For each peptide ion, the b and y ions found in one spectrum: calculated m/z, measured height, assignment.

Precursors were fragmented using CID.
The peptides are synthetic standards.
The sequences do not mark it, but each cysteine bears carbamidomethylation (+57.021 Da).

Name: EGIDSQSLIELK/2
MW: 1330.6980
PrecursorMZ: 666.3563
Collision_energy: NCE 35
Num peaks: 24
187.071 5 b2
260.197 317 y2
300.155 59 b3
389.239 918 y3
415.182 97 b4
459.269 15 y8^2
502.214 789 b5
502.324 789 y4
516.782 52 y9^2
573.324 127 y10^2
601.835 22 y11^2
615.408 290 y5
630.273 99 b6
702.440 999 y6
717.305 36 b7
830.389 568 b8
830.498 568 y7
917.530 607 y8
943.473 250 b9
1032.557 778 y9
1072.516 150 b10
1145.641 28 y10
1185.600 126 b11
1202.663 7 y11

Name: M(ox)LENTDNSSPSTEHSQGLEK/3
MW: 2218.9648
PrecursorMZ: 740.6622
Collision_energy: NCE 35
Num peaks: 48
223.634 1 y4^2
261.127 123 b2
276.155 10 y2
287.663 1 y5^2
331.179 2 y6^2
389.239 7 y3
390.169 232 b3
399.709 28 y7^2
446.261 33 y4
464.230 8 y8^2
504.212 71 b4
514.754 30 y9^2
558.270 26 y10^2
574.320 16 y5
605.260 100 b5
606.796 312 y11^2
650.312 142 y12^2
661.352 80 y6
693.828 148 y13^2
750.850 166 y14^2
780.318 24 b14^2
798.410 84 y7
808.363 604 y15^2
823.834 8 b15^2
834.330 31 b7
858.887 330 y16^2
887.863 10 b16^2
915.909 891 y17^2
916.374 999 b17^2
921.362 26 b8
927.453 37 y8
972.916 348 b18^2
980.430 756 y18^2
1008.394 23 b9
1028.501 93 y9
1036.972 169 y19^2
1037.437 169 b19^2
1105.447 2 b10
1115.533 15 y10
1192.479 4 b11
1212.585 139 y11
1293.526 1 b12
1299.618 25 y12
1386.650 11 y13
1422.569 3 b13
1500.693 6 y14
1615.719 1 y15
1831.740 1 b17

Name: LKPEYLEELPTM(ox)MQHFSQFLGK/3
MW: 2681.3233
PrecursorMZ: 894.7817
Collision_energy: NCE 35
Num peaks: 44
317.218 33 y3
340.192 3 y6^2
437.239 3 b7^2
464.287 48 y4
468.282 33 b4
482.256 22 y8^2
501.761 36 b8^2
546.285 48 y9^2
558.303 6 b9^2
592.345 14 y5
606.829 21 b10^2
631.345 54 b5
657.353 26 b11^2
679.377 128 y6
685.323 62 y11^2
735.847 27 y12^2
744.429 114 b6
784.373 977 y13^2
796.391 77 b13^2
826.446 174 y7
840.915 382 y14^2
860.420 37 b14^2
873.472 999 b7
905.437 228 y15^2
928.950 53 b15^2
963.505 90 y8
969.958 625 y16^2
1002.484 188 b16^2
1002.514 188 b8
1091.563 53 y9
1115.598 196 b9
1172.553 142 y19^2
1183.563 92 b19^2
1212.651 250 b10
1240.105 192 b20^2
1268.616 104 b21^2
1313.699 7 b11
1369.639 59 y11
1470.687 35 y12
1567.740 173 y13
1591.775 2 b13
1680.824 48 y14
1809.866 10 y15
1938.909 3 y16

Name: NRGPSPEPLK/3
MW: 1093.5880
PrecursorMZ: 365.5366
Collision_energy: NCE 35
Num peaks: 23
136.079 4 b2^2
147.113 42 y1
179.128 16 y3^2
213.116 36 b4^2
256.632 580 b5^2
260.197 3 y2
271.151 41 b2
292.176 999 y5^2
305.159 49 b6^2
328.173 57 b3
357.250 297 y3
384.219 9 y7^2
412.729 40 y8^2
418.206 6 b8^2
425.226 16 b4
474.749 38 b9^2
486.292 47 y4
490.780 46 y9^2
512.258 432 b5
583.345 522 y5
670.377 26 y6
738.353 6 b7
767.430 1 y7

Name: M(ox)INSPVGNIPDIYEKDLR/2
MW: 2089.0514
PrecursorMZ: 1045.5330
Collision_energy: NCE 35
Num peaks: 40
375.170 13 b3
403.230 33 y3
462.202 29 b4
531.325 54 y4
559.254 8 b5
574.801 6 y9^2
631.343 4 y10^2
658.323 33 b6
660.367 65 y5
688.364 2 y11^2
715.344 13 b7
716.875 14 y12^2
766.409 15 y13^2
814.936 188 y14^2
823.431 156 y6
829.387 37 b8
844.422 32 b15^2
858.452 146 y15^2
901.935 5 b16^2
915.473 203 y16^2
936.515 315 y7
942.471 212 b9
958.477 6 b17^2
1051.542 23 y8
1148.595 999 y9
1154.551 72 b11
1261.679 144 y10
1267.635 36 b12
1375.722 79 y11
1430.698 22 b13
1432.743 260 y12
1531.812 29 y13
1559.741 34 b14
1628.864 192 y14
1687.836 13 b15
1715.896 44 y15
1802.863 188 b16
1829.939 20 y16
1915.947 20 b17
1943.023 1 y17

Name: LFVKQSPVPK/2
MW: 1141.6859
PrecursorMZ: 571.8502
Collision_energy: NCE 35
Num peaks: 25
244.166 582 y2
261.160 302 b2
264.163 3 y5^2
328.192 2 y6^2
343.234 22 y3
352.211 2 b6^2
360.228 99 b3
392.240 68 y7^2
400.737 14 b7^2
440.287 95 y4
441.774 573 y8^2
450.271 13 b8^2
488.323 57 b4
498.797 70 b9^2
515.308 331 y9^2
527.319 248 y5
616.382 126 b5
655.377 545 y6
703.414 111 b6
783.472 487 y7
800.466 33 b7
882.541 639 y8
899.535 999 b8
996.588 16 b9
1029.609 14 y9

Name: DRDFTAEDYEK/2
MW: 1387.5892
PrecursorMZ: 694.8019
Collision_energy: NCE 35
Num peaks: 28
272.135 27 b2
276.155 46 y2
318.143 4 b5^2
342.148 1 y5^2
377.666 2 y6^2
387.162 56 b3
418.183 5 b7^2
428.190 1 y7^2
439.219 315 y3
475.696 55 b8^2
501.724 5 y8^2
534.231 33 b4
554.246 160 y4
557.228 10 b9^2
559.238 6 y9^2
621.749 7 b10^2
635.278 39 b5
637.288 999 y10^2
683.288 42 y5
706.315 51 b6
754.325 49 y6
835.358 271 b7
855.373 44 y7
950.385 605 b8
1002.441 85 y8
1113.448 172 b9
1117.468 58 y9
1242.491 274 b10

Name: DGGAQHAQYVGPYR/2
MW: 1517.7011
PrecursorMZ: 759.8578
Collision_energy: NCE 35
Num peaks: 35
230.077 23 b3
301.114 32 b4
319.138 15 b7^2
338.182 8 y2
383.167 11 b8^2
429.173 25 b5
435.235 113 y3
464.699 1 b9^2
477.246 9 y8^2
492.257 684 y4
514.233 2 b10^2
542.744 4 b11^2
545.775 208 y9^2
566.232 199 b6
591.270 307 b12^2
591.325 307 y5
609.804 65 y10^2
637.269 269 b7
645.323 66 y11^2
672.802 4 b13^2
673.834 151 y12^2
702.344 999 y13^2
754.388 205 y6
765.327 36 b8
882.447 386 y7
928.391 204 b9
953.484 652 y8
1027.459 462 b10
1084.481 93 b11
1090.543 374 y9
1181.533 3 b12
1218.601 39 y10
1289.639 6 y11
1344.597 39 b13
1346.660 3 y12

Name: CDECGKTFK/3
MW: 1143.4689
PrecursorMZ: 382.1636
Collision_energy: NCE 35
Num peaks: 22
147.113 34 y1
147.594 5 y2^2
198.118 8 y3^2
262.166 12 y4^2
276.065 36 b2
290.676 40 y5^2
294.181 16 y2
370.692 393 y6^2
375.631 999 b6^2
395.229 39 y3
405.107 26 b3
426.155 142 b7^2
435.213 108 y7^2
492.726 71 y8^2
499.689 67 b8^2
523.324 47 y4
565.138 6 b4
580.345 8 y5
622.160 5 b5
740.376 1 y6
750.255 3 b6
851.302 4 b7

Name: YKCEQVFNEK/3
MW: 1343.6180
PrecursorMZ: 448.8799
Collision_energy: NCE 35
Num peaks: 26
146.586 1 b2^2
147.113 20 y1
195.603 3 y3^2
226.602 5 b3^2
269.137 85 y4^2
276.155 21 y2
291.123 31 b4^2
292.166 61 b2
318.671 68 y5^2
382.701 317 y6^2
404.687 173 b6^2
452.196 7 b3
478.221 25 b7^2
527.237 74 y8^2
535.242 16 b8^2
537.267 999 y4
581.239 60 b4
591.285 281 y9^2
599.763 27 b9^2
636.335 420 y5
709.297 117 b5
764.394 18 y6
808.366 43 b6
893.436 1 y7
955.434 2 b7
1053.467 4 y8